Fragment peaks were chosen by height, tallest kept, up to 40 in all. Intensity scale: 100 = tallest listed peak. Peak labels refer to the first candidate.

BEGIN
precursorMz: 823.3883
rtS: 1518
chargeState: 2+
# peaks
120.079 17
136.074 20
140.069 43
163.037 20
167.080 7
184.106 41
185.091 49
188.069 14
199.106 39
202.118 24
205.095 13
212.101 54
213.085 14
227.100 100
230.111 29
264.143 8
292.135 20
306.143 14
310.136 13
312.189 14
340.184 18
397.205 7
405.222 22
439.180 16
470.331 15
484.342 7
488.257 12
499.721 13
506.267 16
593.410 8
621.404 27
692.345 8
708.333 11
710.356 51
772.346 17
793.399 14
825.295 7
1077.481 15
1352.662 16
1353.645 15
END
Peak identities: 136.074 immonium Y | 202.118 a2 | 205.095 y1 | 212.101 b2-H2O | 213.085 b2-NH3 | 230.111 b2 | 306.143 y2 | 310.136 b3-NH3 | 340.184 int(PEI) | 397.205 int(PEIG) | 405.222 int(PGHL) | 439.180 b4-NH3 | 506.267 int(PGHLT) | 692.345 y6-H2O | 710.356 y6 | 772.346 b7-NH3 | 1077.481 y9
Possible identities:
1) QTPEIGYM(ox)PGHLTW [strong]
Chemical formula: C75H108N18O22S; Theoretical neutral mass: 1644.7606 Da; Precursor mass error: +0.9 ppm; Explained intensity: 40%; Neutral mass: 1644.762 Da; Cleavage: one end was not made by the enzyme

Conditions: enzyme=trypsin. Frag. method: HCD.